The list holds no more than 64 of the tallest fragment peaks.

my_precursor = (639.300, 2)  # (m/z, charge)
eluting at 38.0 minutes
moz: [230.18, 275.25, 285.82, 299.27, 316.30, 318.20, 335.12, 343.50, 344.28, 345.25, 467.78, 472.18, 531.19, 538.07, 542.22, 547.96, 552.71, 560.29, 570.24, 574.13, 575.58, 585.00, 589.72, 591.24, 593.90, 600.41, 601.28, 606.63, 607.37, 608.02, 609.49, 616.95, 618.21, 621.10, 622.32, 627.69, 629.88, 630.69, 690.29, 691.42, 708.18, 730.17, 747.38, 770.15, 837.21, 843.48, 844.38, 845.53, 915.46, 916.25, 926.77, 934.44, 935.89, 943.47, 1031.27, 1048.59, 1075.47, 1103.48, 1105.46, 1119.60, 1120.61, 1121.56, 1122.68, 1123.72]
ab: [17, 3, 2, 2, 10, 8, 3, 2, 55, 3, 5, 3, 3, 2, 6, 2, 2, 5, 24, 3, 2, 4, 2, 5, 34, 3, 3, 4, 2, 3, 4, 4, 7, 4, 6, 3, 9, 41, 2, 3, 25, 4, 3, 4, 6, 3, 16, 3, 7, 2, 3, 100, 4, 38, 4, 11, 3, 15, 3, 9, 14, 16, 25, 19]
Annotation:
335.12 y2 +C[+57.0215]R
708.18 y5 +C[+57.0215]NV
837.21 y6 +E
934.44 y7 +P
344.28 b1 +[+229.1629]-N
570.24 b3 +PE
844.38 b5 +C[+57.0215]N
943.47 b6 +V
1103.48 b7 +C[+57.0215]
318.20 y2-NH3
531.19 y4-NH3
316.30 a1
542.22 a3
915.46 a6
630.69 p-H2O++
845.53 b5 M+1
Assignment: [+229.1629]-NPEC[+57.0215]NVC[+57.0215]R
Certainty: confident
Modified residues: a TMT 6/10/11-plex tag on the N-terminus, carbamidomethylation on C4 and carbamidomethylation on C7
Share of listed intensity explained: 56%
Cleavages seen: 6 of 7
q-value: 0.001
From protein: NEDD8-activating enzyme E1 catalytic subunit (PAPYR_10570, A0ABQ8U9H5)
Organism: Paratrimastix pyriformis

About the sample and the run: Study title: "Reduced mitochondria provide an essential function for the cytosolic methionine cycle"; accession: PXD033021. Material from Paratrimastix pyriformis was analysed. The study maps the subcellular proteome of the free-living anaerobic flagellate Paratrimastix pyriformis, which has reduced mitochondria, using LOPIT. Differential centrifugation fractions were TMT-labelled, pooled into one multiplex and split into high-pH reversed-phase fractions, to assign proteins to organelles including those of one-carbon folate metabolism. Recorded for this sample: material: cells; tmt channels: differential centrifugation subcellular fractions (LOPIT). The peptides result from digestion with trypsin. Instrument: Orbitrap Fusion, CID. Fragments were measured at unit resolution, so match them within 0.5 m/z.